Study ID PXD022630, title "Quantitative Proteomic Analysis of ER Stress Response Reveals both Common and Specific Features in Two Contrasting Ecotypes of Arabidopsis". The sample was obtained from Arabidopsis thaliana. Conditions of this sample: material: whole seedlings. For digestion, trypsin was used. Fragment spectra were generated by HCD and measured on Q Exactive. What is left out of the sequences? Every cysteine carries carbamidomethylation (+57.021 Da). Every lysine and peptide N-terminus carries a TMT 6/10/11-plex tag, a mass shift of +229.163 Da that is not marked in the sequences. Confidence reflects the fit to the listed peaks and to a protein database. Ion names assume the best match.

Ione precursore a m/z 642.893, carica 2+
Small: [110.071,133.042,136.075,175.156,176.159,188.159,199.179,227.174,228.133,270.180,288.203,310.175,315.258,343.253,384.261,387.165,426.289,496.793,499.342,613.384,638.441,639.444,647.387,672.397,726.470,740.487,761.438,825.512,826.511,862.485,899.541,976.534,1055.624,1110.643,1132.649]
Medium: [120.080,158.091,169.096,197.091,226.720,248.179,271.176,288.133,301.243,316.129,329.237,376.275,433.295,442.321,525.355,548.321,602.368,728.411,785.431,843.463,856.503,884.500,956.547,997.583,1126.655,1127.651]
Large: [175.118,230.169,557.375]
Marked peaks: 175.118: y1; 288.203: y2; 557.375: y5; 672.397: y6; 843.463: y8; 956.547: y9; 329.237: b1; 442.321: b2; 499.342: b3; 613.384: b4; 728.411: b5; 785.431: b6; 884.500: b7; 997.583: b8; 158.091: y1-NH3; 271.176: y2-NH3; 384.261: y3-NH3; 301.243: a1; 856.503: a7; 199.179: int. LL-CO; 227.174: int. LL; 270.180: int. GVL; 230.169: cleaved tag
First choice: VLGNDGVLLR
How sure: confident
Close rivals: none
Chemical formula: C54[13C]4H102N15[15N]O16
Explained intensity: 54%
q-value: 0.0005
Specificity: one end was not made by the enzyme